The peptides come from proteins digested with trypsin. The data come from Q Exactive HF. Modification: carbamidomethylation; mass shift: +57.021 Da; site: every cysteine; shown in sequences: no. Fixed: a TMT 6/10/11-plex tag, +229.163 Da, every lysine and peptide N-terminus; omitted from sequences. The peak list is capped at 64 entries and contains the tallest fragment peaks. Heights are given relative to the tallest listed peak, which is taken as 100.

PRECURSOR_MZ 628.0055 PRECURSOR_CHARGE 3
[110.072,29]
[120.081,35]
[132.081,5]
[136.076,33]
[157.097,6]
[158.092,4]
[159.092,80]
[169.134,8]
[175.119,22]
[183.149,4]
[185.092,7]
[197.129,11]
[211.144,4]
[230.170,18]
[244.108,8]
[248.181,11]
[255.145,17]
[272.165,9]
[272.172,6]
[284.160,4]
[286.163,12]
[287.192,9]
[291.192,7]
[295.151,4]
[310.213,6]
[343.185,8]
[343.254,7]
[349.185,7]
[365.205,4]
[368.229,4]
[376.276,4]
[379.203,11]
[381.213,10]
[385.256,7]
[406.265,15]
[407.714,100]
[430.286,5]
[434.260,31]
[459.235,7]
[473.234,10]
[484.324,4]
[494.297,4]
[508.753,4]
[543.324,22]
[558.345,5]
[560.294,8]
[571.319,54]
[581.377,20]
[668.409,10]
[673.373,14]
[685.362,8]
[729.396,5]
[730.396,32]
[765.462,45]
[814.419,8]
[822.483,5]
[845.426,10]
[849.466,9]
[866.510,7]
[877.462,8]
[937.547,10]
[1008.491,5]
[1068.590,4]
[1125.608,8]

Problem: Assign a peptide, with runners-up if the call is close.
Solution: GFHWGMATPSPVLPR (99%)

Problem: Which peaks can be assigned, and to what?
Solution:
407.714 b5++
159.092 imm(W)
571.319 b3+
765.462 y7+
120.081 imm(F)
434.260 b2+
110.072 imm(H)
175.119 y1+
543.324 a3+
581.377 y5+
230.170 intact tag
255.145 y2-NH3+
406.265 a2+
286.163 b3++
197.129 int. PV
379.203 b4++
668.409 y6+
937.547 y9+
381.213 int. PSPV
473.234 b6++
287.192 b1+
1125.608 y11+
244.108 int. WG
169.134 int. PV-CO
814.419 b5+
866.510 y8+
385.256 y3+
291.192 y5++
185.092 int. PS
272.172 y2+
157.097 int. PS-CO
310.213 int. PVL
368.229 y3-NH3+
484.324 y4+
508.753 b7++
211.144 int. LP
494.297 int. PSPVL
183.149 int. LP-CO
1068.590 y10+
158.092 y1-NH3+
284.160 int. SPV
Likely also present: LSQDGFYDGLTFHR/3 at m/z 628.99, with b2+ 430.286, b3+ 558.345, y4+ 560.294, b4+ 673.373, b5+ 730.396, y7+ 845.426, b6+ 877.462, y8+ 1008.491